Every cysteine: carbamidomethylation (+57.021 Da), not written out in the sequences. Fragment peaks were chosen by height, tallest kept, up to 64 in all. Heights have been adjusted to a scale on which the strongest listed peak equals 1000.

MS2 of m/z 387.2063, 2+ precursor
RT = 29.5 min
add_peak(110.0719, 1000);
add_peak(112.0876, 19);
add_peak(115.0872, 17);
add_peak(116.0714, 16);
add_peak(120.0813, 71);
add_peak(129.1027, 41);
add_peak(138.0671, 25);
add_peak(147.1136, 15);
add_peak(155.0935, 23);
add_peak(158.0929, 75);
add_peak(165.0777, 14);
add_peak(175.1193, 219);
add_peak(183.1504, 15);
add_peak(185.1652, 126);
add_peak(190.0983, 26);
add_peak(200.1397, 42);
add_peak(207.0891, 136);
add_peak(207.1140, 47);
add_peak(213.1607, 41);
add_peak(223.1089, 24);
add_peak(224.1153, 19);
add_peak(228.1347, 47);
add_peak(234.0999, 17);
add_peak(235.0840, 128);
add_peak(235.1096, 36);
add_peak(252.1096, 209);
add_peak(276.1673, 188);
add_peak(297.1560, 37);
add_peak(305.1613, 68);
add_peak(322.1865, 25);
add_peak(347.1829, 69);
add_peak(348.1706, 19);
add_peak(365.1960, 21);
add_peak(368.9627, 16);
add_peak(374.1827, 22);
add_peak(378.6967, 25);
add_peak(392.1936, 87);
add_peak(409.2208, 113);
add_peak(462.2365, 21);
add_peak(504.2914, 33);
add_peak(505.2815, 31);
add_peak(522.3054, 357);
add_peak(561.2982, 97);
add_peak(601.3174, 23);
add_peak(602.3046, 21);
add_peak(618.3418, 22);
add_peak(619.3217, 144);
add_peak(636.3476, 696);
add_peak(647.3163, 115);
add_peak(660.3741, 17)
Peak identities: 175.1193 y1 +R, 322.1865 y2 +F, 409.2208 y3 +S, 522.3054 y4 +I, 636.3476 y5 +N, 252.1096 b2 +HN, 365.1960 b3 +I, 158.0929 y1-NH3, 305.1613 y2-NH3, 392.1936 y3-NH3, 504.2914 y4-H2O, 505.2815 y4-NH3, 618.3418 y5-H2O, 619.3217 y5-NH3, 234.0999 b2-H2O, 235.0840 b2-NH3, 347.1829 b3-H2O, 348.1706 b3-NH3, 224.1153 a2, 378.6967 precursor-NH3^2, 200.1397 int(NI-CO), 207.1140 int(SF-CO), 228.1347 int(NI), 235.1096 int(SF), 462.2365 int(NISF), 110.0719 immonium H, 112.0876 immonium R-NH3, 120.0813 immonium F
Best hit: HNISFR - 99%
Chemical formula: C34H52N12O9
Calculated monoisotopic mass: 772.3980 Da
Cleavages seen: 5 of 5
From protein: AP-3 complex subunit mu-2 (AP3M2, P53677)
Residues: 278-283
Protein's organism: Homo sapiens
Order not fixed by the main ion series: none

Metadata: Taxon: Homo sapiens. Digestion: trypsin. These are HCD spectra.